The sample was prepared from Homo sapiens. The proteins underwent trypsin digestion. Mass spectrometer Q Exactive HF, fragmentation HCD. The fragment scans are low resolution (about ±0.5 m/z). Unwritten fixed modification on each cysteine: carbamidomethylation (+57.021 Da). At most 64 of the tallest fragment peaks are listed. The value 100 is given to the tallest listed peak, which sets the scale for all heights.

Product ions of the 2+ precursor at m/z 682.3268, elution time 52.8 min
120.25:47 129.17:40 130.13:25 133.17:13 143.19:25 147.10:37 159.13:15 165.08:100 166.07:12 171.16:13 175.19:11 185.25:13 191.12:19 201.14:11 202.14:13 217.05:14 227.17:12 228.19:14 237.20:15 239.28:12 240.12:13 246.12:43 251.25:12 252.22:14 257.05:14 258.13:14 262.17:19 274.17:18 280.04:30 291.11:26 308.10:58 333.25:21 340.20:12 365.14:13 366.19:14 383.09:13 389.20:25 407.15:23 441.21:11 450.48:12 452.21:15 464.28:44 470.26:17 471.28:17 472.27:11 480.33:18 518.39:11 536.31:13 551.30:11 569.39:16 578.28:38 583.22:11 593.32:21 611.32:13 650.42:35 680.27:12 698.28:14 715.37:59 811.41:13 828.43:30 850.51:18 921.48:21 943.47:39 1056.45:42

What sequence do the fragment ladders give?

Precursor m/z 682.3268, charge 2+, neutral mass 1362.639 Da.

y series (read from the C-terminus; start 19.018, water plus a proton):
y1 147.10: +128.08 = K/Q
y2 246.12: +99.02 = V
y3 333.25: +87.13 = S
y4 464.28: +131.03 = M
y5 578.28: +114.00 = N
y6 715.37: +137.09 = H
y7 828.43: +113.06 = L/I
y8 943.47: +115.04 = D
y9 1056.45: +112.98 = L/I
End of the y ladder to MH+: 307.20 = a gap, perhaps C(+57.02) + F, or C(+57.02) + M(+15.99)

Reading the b ions from the N-terminus, with a proton (1.007) as the start:
b2 308.10: +307.09 = a gap, perhaps C(+57.02) + F, or C(+57.02) + M(+15.99)
b4 536.31: +228.21 = a gap, perhaps D + L/I, or E + V, or M + P, or N + N

Putting the steps together: (307.09 Da)LDLHNMSV(K/Q). This is not a full sequence. L stands for leucine or isoleucine, which have the same mass.

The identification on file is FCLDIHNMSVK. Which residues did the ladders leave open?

FC(cam) accounts for the 307.09 gap (calc. 307.099).
Calculated mass 1362.642 Da; observed 1362.639 Da.

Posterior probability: 99%
Ion assignments:
129.17 y1-H2O
147.10 y1
228.19 y2-H2O
246.12 y2
280.04 a2
308.10 b2
333.25 y3
464.28 y4
536.31 b4
578.28 y5
698.28 y6-NH3
715.37 y6
811.41 y7-NH3
828.43 y7
943.47 y8
1056.45 y9